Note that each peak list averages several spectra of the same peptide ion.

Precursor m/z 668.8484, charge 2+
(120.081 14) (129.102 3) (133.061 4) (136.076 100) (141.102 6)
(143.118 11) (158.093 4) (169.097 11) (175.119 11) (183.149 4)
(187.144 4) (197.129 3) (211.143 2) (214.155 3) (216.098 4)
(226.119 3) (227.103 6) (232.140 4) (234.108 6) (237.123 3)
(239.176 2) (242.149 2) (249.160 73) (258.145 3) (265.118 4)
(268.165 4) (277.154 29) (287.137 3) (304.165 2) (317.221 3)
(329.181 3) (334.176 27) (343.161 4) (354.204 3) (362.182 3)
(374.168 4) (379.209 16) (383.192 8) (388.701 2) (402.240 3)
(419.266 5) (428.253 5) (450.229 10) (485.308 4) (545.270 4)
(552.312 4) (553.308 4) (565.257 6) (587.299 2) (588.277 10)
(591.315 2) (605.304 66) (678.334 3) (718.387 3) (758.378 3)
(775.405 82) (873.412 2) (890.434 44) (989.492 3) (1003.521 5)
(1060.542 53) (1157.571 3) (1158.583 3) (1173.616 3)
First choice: YLGIDGIPEFGR
Certainty: very likely, 85%
Close rivals: YLGIDGLPEFGR (long shot, 15%)
Mods: none; Formula: C62H93N15O18; Calculated mass: 1335.6823 Da; Bonds covered: 10 of 11
Assigned peaks for the first candidate:
(120.081 14)(imm F) (129.102 3)(none) (133.061 4)(none) (136.076 100)(imm Y) (141.102 6)(none)
(143.118 11)(none) (158.093 4)(y1-NH3) (169.097 11)(none) (175.119 11)(y1) (183.149 4)(internal IP-CO)
(187.144 4)(none) (197.129 3)(none) (211.143 2)(internal IP) (214.155 3)(none) (216.098 4)(none)
(226.119 3)(none) (227.103 6)(internal PE) (232.140 4)(y2) (234.108 6)(none) (237.123 3)(none)
(239.176 2)(none) (242.149 2)(none) (249.160 73)(a2) (258.145 3)(none) (265.118 4)(none)
(268.165 4)(internal GIP) (277.154 29)(b2) (287.137 3)(none) (304.165 2)(none) (317.221 3)(none)
(329.181 3)(none) (334.176 27)(b3) (343.161 4)(internal GIDG) (354.204 3)(none) (362.182 3)(y3-NH3)
(374.168 4)(internal PEF) (379.209 16)(y3) (383.192 8)(internal DGIP) (388.701 2)(none) (402.240 3)(none)
(419.266 5)(none) (428.253 5)(none) (450.229 10)(none) (485.308 4)(none) (545.270 4)(none)
(552.312 4)(none) (553.308 4)(none) (565.257 6)(none) (587.299 2)(none) (588.277 10)(y5-NH3)
(591.315 2)(none) (605.304 66)(y5) (678.334 3)(none) (718.387 3)(y6) (758.378 3)(y7-NH3)
(775.405 82)(y7) (873.412 2)(y8-NH3) (890.434 44)(y8) (989.492 3)(none) (1003.521 5)(y9)
(1060.542 53)(y10) (1157.571 3)(none) (1158.583 3)(none) (1173.616 3)(y11)

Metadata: Organism of origin: Escherichia coli. Fragmentation technique: HCD.